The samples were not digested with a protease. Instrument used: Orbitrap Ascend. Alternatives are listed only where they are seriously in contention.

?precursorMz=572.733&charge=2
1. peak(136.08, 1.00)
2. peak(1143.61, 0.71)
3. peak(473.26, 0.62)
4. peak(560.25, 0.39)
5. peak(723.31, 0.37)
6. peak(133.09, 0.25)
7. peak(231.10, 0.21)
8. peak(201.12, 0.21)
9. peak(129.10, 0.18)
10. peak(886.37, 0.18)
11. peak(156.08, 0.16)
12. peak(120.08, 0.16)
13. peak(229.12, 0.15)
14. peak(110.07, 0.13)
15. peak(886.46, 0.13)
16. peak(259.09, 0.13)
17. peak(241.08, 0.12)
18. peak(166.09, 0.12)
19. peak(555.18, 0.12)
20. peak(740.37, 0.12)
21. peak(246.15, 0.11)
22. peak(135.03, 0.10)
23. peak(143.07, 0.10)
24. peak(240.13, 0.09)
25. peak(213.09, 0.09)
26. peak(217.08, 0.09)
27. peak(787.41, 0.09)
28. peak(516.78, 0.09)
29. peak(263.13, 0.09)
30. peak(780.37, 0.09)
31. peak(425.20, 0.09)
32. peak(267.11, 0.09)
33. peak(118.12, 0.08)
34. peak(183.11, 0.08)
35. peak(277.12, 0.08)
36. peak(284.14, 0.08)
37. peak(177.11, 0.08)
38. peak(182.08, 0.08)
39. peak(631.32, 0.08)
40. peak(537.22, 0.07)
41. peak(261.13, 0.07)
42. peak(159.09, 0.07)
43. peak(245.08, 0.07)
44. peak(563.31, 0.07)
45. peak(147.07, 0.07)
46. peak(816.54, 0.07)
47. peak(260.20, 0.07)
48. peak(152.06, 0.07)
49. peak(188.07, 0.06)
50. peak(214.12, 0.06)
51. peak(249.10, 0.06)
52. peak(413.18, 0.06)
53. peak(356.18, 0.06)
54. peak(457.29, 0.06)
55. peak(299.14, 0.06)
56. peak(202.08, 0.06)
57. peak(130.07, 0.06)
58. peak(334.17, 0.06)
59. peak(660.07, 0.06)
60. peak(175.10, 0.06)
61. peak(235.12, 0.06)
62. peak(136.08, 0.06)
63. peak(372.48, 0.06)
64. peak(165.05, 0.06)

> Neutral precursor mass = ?
By the relation M = (m/z − 1.00728) × 2, M is 1143.451 Da.

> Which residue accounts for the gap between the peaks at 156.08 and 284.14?
That is a gap of 128.06, so it matches glutamine (Q) (residue mass 128.06).

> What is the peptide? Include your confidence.
EEYYFEQH (high)

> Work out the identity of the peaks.
- 156.08: y1
- 284.14: y2
- 413.18: y3
- 560.25: y4
- 723.31: y5
- 886.37: y6
- 259.09: b2
- 267.11: y2-NH3
- 241.08: b2-H2O
- 231.10: a2
- 110.07: imm. H
- 120.08: imm. F
- 136.08: imm. Y